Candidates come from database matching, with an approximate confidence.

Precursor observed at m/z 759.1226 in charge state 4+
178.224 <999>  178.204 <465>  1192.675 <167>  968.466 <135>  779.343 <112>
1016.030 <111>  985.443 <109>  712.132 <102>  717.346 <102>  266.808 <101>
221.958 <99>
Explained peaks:
1192.68 y9+
968.47 y15++
985.44 b9+
1016.03 y16-H2O++
Best hit: LHDVNSDGFLDEQELEALFTK(gg)ELEK, probability 0.50; alternatively LHDVNSDGFLDEQELEALFTKELEK(gg), probability 0.10
Neutral mass: 3032.461 Da

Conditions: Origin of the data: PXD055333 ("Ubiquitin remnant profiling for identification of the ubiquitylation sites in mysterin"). The sample was sourced from Homo sapiens. The sample: strain: HEK293T; material: cells; genotype: mysterin RING finger and ATPase mutant (H4014N/K2426A/K2775A) overexpression; extract: K-ε-GG ubiquitin remnant peptide enrichment. For digestion, trypsin was used. The peptide ions were fragmented by HCD; the mass spectrometer was Orbitrap Fusion Lumos.